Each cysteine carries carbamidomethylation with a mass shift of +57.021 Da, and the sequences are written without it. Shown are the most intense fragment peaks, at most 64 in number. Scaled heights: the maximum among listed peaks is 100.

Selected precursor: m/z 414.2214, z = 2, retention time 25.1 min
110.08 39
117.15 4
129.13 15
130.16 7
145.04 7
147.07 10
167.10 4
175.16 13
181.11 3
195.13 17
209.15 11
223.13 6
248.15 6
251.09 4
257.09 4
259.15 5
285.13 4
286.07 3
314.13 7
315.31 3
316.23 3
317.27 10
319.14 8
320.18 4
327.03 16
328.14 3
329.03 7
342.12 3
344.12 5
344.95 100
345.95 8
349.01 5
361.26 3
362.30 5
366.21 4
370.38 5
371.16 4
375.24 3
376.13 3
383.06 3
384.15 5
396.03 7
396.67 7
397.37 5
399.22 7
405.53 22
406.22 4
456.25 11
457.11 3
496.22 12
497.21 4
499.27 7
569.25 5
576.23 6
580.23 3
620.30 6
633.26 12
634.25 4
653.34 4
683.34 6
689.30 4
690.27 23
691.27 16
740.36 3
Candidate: SGNIHATK
Match confidence: confident
Not ruled out: nothing close
Formula: C34H58N12O12 | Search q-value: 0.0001 | Order taken from the database: none
Peak assignments: 147.07 (y1+) | 248.15 (y2+) | 319.14 (y3+) | 456.25 (y4+) | 569.25 (y5+) | 683.34 (y6+) | 740.36 (y7+) | 145.04 (b2+) | 259.15 (b3+) | 580.23 (b6+) | 129.13 (y1-H2O+) | 117.15 (a2+) | 405.53 (precursor-H2O++) | 110.08 (imm(H)) | 457.11 (y4+ isotope)

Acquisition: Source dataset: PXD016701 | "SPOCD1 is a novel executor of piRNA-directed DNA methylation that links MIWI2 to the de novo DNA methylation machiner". Taxonomy: Mus musculus. Proteolysis: trypsin. These are HCD spectra acquired on Orbitrap Fusion Lumos. Fragment tolerance: 0.5 m/z.